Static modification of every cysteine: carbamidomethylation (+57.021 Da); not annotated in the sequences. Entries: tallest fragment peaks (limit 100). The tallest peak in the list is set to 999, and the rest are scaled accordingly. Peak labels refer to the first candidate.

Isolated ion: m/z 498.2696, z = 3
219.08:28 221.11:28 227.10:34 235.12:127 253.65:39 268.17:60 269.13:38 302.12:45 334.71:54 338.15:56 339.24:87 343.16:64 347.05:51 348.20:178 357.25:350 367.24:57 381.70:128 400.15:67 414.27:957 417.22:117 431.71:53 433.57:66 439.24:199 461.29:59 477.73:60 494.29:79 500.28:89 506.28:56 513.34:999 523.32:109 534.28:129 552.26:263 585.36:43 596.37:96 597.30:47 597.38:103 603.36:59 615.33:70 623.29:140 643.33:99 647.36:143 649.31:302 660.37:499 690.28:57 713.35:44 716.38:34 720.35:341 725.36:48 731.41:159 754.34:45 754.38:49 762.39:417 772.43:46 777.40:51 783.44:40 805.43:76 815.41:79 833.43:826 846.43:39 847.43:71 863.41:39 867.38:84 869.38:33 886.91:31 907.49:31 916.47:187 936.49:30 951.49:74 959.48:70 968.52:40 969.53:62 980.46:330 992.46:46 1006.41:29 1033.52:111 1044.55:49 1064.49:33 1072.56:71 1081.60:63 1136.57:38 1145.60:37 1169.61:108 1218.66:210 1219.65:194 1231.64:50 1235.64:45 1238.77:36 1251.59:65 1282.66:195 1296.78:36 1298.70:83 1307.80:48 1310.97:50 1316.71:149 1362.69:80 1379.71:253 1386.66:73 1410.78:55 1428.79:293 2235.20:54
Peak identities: 357.25 (y3), 414.27 (y4), 513.34 (y5), 660.37 (y6), 731.41 (y7), 846.43 (y8), 1145.60 (y10), 1282.66 (y11), 1379.71 (y12), 348.20 (b3), 461.29 (b4), 647.36 (b5), 762.39 (b6), 381.70 (b6 2+), 833.43 (b7), 417.22 (b7 2+), 980.46 (b8), 339.24 (y3-H2O), 596.37 (y6-CH4SO), 968.52 (y9-CH4SO), 1081.60 (y10-CH4SO), 1218.66 (y11-CH4SO), 1362.69 (y12-NH3), 815.41 (b7-H2O), 916.47 (b8-CH4SO), 1072.56 (b10-CH4SO), 1169.61 (b11-CH4SO), 805.43 (a7), 219.08 (int. AM(+15.99)), 235.12 (int. PH), 268.17 (int. GPL), 534.28 (int. PHLW), 552.26 (int. HLWD), 649.31 (int. PHLWD), 720.35 (int. PHLWDA)
Matches:
1. LPHLWDAM(+15.99)VGPLK [0.99]
Modifications: oxidation on M8
Molecular formula: C70H109N17O17S
Mass error: -2.6 ppm
Source protein: B-TFIID TATA-box binding protein associated factor 1 (Btaf1, E9QAE3)
Position in protein: 1045-1057
Organism: Mus musculus
Neutral mass: 1491.787 Da
Order taken from the database: P11-K13

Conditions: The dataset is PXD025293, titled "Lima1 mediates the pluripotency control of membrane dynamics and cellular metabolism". Material from Mus musculus was analysed. Protein digestion was performed with trypsin. The peptides were measured on timsTOF Pro. Note that fragments of known charge are reported as if singly charged.